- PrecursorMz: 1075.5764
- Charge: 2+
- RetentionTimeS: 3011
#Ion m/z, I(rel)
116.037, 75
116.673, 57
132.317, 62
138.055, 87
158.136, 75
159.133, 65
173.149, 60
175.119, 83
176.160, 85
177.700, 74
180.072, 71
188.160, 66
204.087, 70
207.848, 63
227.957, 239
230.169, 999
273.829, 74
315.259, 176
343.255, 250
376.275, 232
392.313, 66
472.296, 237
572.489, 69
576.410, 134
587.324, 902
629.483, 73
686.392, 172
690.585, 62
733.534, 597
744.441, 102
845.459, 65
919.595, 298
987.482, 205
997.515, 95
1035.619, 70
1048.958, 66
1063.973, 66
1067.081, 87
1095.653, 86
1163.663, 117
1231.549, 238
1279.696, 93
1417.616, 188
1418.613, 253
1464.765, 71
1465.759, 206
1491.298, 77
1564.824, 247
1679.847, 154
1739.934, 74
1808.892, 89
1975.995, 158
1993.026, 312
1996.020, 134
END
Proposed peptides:
- [TMT6plex]-IEDVGEDEDADK[TMT6plex]K[TMT6plex] - 99%
Calculated monoisotopic mass: 2149.1359 Da
Cleavages seen: 8 of 12
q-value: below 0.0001
From protein: Heat shock protein 83 (Hsp83, P02828)
Species: Drosophila melanogaster
Interpreted peaks: whole tag at 230.169, b(3) at 587.324, y(2) at 733.534, y(4) at 919.595, b(11) M+1 at 1418.613, b(1) at 343.255, b(9) at 1231.549, b(2) at 472.296, y(1) at 376.275, b(7) at 987.482, b(11) at 1417.616, a(1) at 315.259, b(4) at 686.392, y(6) at 1163.663, y(9) at 1464.765

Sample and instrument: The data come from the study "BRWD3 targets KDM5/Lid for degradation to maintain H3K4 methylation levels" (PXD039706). organism=Drosophila melanogaster. Sample conditions: material: embryos; time: 18-24 h after egg laying; extract: anti-HA immunoprecipitation; mixed conditions: BRWD3-HA IP and Oregon-R control IP, 3 replicates each. The proteins underwent trypsin digestion. Instrument: Orbitrap Fusion, HCD.